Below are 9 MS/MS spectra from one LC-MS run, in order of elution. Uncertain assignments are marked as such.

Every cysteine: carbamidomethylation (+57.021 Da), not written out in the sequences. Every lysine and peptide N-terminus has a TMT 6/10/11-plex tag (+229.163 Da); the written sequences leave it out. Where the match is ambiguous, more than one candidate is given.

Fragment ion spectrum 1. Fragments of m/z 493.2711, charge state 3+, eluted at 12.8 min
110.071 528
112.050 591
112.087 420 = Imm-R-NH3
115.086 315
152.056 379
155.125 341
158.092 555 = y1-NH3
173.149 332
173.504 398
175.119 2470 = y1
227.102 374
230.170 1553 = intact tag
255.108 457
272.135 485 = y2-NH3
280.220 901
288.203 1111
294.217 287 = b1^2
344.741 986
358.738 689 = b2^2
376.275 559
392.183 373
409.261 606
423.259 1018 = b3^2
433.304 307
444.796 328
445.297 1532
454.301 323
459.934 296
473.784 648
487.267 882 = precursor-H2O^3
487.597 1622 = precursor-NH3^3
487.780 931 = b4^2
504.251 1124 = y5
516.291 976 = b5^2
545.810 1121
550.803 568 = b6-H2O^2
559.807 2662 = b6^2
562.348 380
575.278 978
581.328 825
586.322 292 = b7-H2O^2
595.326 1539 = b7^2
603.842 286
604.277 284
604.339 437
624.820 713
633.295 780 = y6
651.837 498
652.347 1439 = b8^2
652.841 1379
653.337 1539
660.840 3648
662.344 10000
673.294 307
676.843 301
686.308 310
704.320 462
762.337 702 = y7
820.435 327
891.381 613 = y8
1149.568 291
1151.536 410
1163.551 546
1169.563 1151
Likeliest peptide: KEEEGSANR
Conf.: very high

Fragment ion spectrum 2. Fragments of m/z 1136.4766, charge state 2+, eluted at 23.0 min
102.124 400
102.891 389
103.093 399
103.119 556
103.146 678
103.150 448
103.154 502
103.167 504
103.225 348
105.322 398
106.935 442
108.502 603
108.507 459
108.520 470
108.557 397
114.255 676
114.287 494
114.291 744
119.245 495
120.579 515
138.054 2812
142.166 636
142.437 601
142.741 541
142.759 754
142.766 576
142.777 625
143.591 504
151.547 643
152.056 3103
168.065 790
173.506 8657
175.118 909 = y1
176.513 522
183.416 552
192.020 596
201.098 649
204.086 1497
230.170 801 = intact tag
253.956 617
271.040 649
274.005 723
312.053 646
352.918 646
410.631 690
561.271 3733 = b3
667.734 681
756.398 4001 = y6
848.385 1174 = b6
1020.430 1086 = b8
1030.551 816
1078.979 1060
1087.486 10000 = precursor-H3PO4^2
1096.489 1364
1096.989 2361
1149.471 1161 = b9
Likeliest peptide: ESDSAEGDEAES(ph)PEQQVR
Conf.: high

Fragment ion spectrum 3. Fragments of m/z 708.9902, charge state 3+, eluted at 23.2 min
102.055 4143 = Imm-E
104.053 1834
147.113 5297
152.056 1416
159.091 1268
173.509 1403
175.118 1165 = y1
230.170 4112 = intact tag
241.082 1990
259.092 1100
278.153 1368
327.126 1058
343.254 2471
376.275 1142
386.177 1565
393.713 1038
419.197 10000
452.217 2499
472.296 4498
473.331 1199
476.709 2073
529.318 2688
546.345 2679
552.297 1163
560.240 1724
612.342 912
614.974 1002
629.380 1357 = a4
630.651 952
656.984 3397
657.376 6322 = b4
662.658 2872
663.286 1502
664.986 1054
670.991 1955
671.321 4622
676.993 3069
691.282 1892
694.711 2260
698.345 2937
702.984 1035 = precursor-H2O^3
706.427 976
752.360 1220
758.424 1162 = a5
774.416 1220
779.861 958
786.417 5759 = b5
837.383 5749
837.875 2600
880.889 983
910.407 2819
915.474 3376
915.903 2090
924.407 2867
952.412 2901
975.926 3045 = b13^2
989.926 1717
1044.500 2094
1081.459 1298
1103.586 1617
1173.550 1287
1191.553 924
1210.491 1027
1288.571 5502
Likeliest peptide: EQVAEETS(ph)GDS(ph)KAR
Conf.: low
Alternative assignments: EQVAEET(ph)SGDS(ph)KAR [very low]; EQVAEET(ph)S(ph)GDSKAR [very low]
Positional isomers that this scan does not fully resolve.

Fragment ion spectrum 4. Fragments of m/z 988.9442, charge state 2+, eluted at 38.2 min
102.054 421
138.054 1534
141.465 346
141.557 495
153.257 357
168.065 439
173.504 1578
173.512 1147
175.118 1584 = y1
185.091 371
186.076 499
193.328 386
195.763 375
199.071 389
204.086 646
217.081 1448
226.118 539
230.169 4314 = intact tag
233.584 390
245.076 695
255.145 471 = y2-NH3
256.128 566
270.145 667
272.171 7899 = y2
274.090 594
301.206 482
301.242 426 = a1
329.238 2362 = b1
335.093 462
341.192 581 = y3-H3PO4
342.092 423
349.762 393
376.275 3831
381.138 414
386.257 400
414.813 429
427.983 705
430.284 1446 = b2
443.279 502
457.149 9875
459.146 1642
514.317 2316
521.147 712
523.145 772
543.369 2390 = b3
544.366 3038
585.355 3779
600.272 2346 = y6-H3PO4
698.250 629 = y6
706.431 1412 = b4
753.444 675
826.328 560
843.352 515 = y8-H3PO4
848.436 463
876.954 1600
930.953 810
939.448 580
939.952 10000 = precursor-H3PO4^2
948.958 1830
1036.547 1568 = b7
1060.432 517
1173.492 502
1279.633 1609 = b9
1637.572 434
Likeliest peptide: VTLYNTDQDGSDS(ph)PR
Conf.: very high

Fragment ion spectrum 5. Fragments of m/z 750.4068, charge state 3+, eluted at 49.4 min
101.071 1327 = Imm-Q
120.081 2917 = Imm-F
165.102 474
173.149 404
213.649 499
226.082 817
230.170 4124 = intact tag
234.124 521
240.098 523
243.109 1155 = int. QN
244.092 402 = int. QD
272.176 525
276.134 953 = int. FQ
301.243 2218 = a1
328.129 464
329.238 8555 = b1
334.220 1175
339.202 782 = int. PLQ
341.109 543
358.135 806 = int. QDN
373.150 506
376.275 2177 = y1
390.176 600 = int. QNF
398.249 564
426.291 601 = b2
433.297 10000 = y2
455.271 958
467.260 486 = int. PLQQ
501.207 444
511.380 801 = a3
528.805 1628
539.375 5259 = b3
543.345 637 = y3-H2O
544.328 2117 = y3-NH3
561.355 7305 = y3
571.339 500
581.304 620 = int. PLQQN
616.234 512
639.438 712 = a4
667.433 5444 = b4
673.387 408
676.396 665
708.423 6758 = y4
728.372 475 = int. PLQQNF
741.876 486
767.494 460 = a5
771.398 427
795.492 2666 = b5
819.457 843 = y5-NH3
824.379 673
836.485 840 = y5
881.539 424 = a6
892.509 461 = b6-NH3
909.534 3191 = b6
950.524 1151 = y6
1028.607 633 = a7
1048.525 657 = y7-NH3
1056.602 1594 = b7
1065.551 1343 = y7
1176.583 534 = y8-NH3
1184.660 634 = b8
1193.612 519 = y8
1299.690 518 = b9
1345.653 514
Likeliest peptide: VPLQQNFQDNQFQGK
Conf.: very high

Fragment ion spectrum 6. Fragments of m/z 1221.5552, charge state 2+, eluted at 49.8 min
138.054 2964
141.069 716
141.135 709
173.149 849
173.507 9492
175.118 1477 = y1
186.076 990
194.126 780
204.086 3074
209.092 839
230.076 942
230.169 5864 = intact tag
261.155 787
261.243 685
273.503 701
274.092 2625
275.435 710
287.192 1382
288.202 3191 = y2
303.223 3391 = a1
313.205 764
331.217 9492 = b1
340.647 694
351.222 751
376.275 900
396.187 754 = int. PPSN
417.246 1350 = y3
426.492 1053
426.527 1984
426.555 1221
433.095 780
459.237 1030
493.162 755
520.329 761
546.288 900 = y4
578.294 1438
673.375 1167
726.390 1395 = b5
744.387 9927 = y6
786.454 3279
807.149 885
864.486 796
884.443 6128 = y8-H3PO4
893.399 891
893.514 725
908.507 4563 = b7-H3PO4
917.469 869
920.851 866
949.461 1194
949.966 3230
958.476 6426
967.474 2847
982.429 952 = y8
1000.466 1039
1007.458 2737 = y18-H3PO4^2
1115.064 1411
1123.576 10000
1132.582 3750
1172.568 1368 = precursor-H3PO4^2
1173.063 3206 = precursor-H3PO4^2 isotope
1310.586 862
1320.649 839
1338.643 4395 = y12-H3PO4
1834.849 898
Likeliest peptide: TPPSNLS(ph)PIEDAS(ph)PTEELR
Conf.: very high

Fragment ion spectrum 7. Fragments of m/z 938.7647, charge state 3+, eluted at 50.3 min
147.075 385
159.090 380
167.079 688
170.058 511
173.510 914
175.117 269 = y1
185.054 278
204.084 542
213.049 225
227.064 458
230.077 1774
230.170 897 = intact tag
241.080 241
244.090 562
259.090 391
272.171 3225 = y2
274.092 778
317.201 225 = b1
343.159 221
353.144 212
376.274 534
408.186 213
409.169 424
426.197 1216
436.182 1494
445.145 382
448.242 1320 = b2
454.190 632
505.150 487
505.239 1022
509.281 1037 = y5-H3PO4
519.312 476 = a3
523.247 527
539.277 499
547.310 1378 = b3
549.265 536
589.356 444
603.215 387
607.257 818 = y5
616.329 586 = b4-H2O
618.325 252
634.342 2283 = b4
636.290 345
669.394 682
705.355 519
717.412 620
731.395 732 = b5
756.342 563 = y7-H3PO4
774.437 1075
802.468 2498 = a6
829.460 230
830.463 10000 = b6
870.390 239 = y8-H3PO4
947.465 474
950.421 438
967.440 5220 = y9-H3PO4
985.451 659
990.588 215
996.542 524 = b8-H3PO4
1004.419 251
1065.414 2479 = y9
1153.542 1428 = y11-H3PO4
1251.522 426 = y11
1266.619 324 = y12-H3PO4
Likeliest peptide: SMVSPVPS(ph)PTGTISVPNSCPAS(ph)PR
Conf.: high

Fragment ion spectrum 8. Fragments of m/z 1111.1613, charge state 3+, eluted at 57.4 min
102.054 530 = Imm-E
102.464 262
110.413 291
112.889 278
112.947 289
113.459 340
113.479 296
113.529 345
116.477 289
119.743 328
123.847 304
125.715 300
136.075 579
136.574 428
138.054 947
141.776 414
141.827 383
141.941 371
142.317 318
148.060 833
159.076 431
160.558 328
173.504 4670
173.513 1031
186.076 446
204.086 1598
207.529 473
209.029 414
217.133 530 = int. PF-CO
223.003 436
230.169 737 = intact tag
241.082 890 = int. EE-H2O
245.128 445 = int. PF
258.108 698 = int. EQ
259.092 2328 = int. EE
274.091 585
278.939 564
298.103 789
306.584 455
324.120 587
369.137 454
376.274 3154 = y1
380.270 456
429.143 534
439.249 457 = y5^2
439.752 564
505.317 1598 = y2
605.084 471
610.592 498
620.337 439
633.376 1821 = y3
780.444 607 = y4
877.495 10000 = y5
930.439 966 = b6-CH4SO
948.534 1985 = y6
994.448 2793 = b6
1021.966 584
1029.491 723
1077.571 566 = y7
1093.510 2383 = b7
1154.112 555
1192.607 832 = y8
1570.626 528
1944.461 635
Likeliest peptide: EMLM(ox)EDVGSEEEQEEEDEAPFQEK
Conf.: low
Alternative assignments: EM(ox)LMEDVGSEEEQEEEDEAPFQEK [very low]
Positional isomers that this scan does not fully resolve.

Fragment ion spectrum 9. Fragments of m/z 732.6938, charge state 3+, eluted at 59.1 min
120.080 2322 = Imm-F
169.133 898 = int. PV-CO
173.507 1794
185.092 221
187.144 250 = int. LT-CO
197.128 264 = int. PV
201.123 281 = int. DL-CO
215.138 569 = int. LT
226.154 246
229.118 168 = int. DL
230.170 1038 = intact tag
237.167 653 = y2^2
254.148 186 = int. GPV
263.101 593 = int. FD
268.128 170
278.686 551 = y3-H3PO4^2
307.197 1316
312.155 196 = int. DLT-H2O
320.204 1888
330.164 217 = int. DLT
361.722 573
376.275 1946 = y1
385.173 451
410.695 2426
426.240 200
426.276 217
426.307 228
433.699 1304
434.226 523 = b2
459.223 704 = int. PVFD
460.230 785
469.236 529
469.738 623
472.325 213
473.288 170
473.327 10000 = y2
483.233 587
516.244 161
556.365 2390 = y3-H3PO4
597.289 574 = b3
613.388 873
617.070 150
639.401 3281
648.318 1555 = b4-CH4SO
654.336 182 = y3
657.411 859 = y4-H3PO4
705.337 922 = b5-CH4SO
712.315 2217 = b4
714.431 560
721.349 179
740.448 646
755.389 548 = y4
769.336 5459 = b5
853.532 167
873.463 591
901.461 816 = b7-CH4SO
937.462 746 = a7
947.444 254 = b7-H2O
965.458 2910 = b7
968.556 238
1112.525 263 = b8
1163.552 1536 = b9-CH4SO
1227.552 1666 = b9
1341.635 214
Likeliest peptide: GM(ox)YDGPVFDLTTT(ph)PK
Conf.: very high

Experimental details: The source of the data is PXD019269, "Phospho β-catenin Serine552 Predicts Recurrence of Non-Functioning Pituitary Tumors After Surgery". The origin of the sample is Homo sapiens. Recorded for this sample: material: pituitary tumour tissue; clinical group: non-functioning pituitary tumour; extract: TiO2 phosphopeptide enrichment; tmt channels: non-invasive/non-recurrent (126), invasive (127, 129), recurrent (130); fraction: bRPLC fraction 2. Protein digestion was performed with trypsin. For these measurements the instrument was LTQ Orbitrap and fragmentation was done by HCD.